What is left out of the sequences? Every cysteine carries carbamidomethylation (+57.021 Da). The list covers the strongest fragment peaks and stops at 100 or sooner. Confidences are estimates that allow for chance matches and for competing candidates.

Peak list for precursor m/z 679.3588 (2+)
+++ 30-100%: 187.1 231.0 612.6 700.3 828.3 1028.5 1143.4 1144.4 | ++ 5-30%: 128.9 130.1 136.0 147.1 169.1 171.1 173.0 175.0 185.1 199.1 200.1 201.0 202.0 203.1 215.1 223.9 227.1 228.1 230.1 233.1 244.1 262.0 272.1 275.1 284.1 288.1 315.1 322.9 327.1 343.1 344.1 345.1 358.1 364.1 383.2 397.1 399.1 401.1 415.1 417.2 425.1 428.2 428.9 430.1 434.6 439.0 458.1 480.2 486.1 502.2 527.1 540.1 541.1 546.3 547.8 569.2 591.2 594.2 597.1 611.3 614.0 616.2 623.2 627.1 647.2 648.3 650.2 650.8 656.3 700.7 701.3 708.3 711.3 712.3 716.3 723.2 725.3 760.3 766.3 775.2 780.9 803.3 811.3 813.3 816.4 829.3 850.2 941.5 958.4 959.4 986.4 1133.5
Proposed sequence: TLDSIQPWIER
Match confidence: confident, 99%
Formula: C61H96N16O19
Calculated mass: 1356.7038 Da
Precursor mass error: -0.5 ppm
Share of listed intensity explained: 27%
Cleavages seen: 6 of 10
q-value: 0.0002
From protein: Methyltransferase type 11 (Tery_2447, Q112B5)
Position in protein: 248-258
Order not fixed by the main ion series: T1-L2, P7-E10
Ions assigned:
- y1, 175.0
- y5, 700.3
- y6, 828.3
- y7, 941.5
- y8, 1028.5
- y9, 1143.4
- b2, 215.1
- y6-17, 811.3
- a2, 187.1
- b4-18 or y3-18, 399.1
- b4 or y3, 417.2
- y6+i, 829.3
- y9+i, 1144.4

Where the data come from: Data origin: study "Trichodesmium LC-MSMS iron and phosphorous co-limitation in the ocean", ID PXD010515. This sample is of Trichodesmium erythraeum IMS101 origin. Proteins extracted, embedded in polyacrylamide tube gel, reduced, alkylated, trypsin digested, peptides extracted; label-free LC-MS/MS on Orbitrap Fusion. The sample: strain: IMS101. The proteins were cleaved with trypsin. For these measurements the instrument was Orbitrap Fusion. Fragment m/z values are accurate only to about 0.5.